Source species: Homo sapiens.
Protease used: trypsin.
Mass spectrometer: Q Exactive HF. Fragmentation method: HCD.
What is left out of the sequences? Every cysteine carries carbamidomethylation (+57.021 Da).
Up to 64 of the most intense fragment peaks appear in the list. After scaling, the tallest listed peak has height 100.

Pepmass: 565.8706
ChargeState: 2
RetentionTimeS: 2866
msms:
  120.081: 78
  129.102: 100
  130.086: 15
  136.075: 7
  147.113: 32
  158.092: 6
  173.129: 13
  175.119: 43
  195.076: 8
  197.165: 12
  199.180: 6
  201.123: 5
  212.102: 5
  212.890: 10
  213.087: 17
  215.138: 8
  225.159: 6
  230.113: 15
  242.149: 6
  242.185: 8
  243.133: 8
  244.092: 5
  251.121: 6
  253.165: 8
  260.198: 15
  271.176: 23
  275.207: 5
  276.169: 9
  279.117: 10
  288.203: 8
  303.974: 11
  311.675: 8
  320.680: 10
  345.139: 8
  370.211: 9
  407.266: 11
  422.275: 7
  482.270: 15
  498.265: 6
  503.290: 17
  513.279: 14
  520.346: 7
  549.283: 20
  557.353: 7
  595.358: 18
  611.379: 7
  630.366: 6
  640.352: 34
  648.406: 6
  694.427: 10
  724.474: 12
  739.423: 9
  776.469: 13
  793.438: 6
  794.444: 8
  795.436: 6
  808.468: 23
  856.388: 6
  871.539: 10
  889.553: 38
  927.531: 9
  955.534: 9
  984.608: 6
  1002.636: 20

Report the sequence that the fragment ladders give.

A precursor at m/z 565.8706 with charge 2+ means a neutral mass of 1129.727 Da.

Beginning at water plus a proton (19.018), read the y ions from the C-terminus:
y1 147.113: +128.095 = K
y2 260.198: +113.085 = L/I
y3 407.266: +147.068 = F
y4 520.346: +113.080 = L/I
y5 648.406: +128.060 = Q
y6 776.469: +128.063 = Q
y7 889.553: +113.084 = L/I
y8 1002.636: +113.083 = L/I
From the end of the y ladder to the whole peptide (MH+): 128.10 = K

From the N-terminus, the b series, with one proton (1.007) as its origin:
b2 242.185: +241.178 = possibly K + L/I
b? 611.379: +369.194 = a gap, not read here
b? 724.474: +113.095 = L/I
b? 871.539: +147.065 = F
b? 984.608: +113.069 = L/I
From the final b ion to the full peptide (MH+, water subtracted): 128.12 = K

The match is the peptide KLLQQLFLK. Its calculated mass is 1129.722 Da. These steps cannot tell L from I.

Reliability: almost certain, 99%
What each peak is:
Imm-F 120.081
y(1)-H2O 129.102
y(1)-NH3 130.086
y(1) 147.113
b(2)-NH3 225.159
b(2) 242.185
y(2) 260.198
int LQQ 370.211
y(3) 407.266
y(4) 520.346
p-NH3++ 557.353
b(5) 611.379
y(5) 648.406
b(6) 724.474
y(6) 776.469
b(7) 871.539
y(7) 889.553
b(8) 984.608
y(8) 1002.636